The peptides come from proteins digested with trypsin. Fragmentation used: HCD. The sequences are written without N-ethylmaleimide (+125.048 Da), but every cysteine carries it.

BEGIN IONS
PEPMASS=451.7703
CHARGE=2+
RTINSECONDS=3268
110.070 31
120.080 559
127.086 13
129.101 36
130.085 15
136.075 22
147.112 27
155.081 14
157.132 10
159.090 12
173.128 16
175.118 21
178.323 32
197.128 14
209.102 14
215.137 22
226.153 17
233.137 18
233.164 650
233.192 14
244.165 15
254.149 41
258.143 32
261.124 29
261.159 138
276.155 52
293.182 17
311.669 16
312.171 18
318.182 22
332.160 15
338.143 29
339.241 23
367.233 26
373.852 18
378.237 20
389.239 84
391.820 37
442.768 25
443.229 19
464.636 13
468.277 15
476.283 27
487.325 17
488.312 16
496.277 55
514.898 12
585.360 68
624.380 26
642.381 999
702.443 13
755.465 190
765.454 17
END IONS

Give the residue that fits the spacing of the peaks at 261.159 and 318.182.
Between the peaks lies a gap of 57.023, matching glycine (G), for which the residue mass is 57.021.

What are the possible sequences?
FLGPVLEK (0.99)

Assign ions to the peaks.
120.080 imm. F | 127.086 internal GP-CO | 129.101 y1-H2O | 130.085 y1-NH3 | 147.112 y1 | 155.081 internal GP | 197.128 internal PV | 233.164 a2 | 254.149 internal GPV | 258.143 y2-H2O | 261.159 b2 | 276.155 y2 | 293.182 y5++ | 318.182 b3 | 367.233 internal LGPV | 378.237 y7++ | 389.239 y3 | 442.768 prec-H2O++ | 488.312 y4 | 585.360 y5 | 624.380 y6-H2O | 642.381 y6 | 755.465 y7

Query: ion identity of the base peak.
m/z 642.381 is identified as y6, representing the last 6 residues (GPVLEK), charge 1+.

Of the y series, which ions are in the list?
y1, y2, y3, y4, y5, y6 and y7.

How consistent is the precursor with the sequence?
The m/z calculates to 451.7709, so the error is -1.4 ppm.